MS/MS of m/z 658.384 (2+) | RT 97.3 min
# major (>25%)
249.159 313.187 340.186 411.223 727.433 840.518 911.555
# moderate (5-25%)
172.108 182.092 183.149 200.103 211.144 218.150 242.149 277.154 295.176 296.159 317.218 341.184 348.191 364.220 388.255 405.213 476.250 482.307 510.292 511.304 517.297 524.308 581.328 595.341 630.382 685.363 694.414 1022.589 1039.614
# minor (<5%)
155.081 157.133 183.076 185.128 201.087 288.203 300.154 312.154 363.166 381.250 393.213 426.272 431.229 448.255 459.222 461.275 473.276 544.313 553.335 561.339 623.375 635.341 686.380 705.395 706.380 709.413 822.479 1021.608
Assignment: YLQALPLEAVAK - high
Modified residues: none
Elemental formula: C62H102N14O17
Explained intensity: 84%
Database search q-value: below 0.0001
Source protein: Glutamate--tRNA ligase 1 (gltX1, Q5LWB2)
Protein positions: 314-325
Organism: Ruegeria pomeroyi
Precursor neutral mass: 1314.753 Da
Ion assignments: 157.133 -> AL-28 internal | 172.108 -> QA-28 internal | 183.076 -> EA-18 internal | 183.149 -> LP-28 internal | 185.128 -> AL internal | 200.103 -> QA internal | 201.087 -> EA internal | 211.144 -> LP internal | 218.150 -> y2 | 242.149 -> LQ internal | 249.159 -> a2 | 277.154 -> b2 | 300.154 -> EAV internal | 313.187 -> LQA internal | 317.218 -> y3 | 340.186 -> PLE internal | 364.220 -> y7^2 | 388.255 -> y4 | 405.213 -> b3 | 411.223 -> PLEA internal | 426.272 -> LQAL internal | 448.255 -> a4 | 459.222 -> b4-17 | 476.250 -> b4 | 510.292 -> PLEAV internal | 511.304 -> y10-18^2 | 517.297 -> y5 | 581.328 -> PLEAVA internal | 630.382 -> y6 | 686.380 -> b6 | 727.433 -> y7 | 840.518 -> y8 | 911.555 -> y9 | 1021.608 -> y10-18 | 1022.589 -> y10-17 | 1039.614 -> y10

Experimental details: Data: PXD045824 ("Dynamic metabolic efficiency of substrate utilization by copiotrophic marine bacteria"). Organisms in this study: Alteromonas macleodii and Ruegeria pomeroyi DSS-3. Digest: trypsin. Instrument of acquisition: Orbitrap Fusion.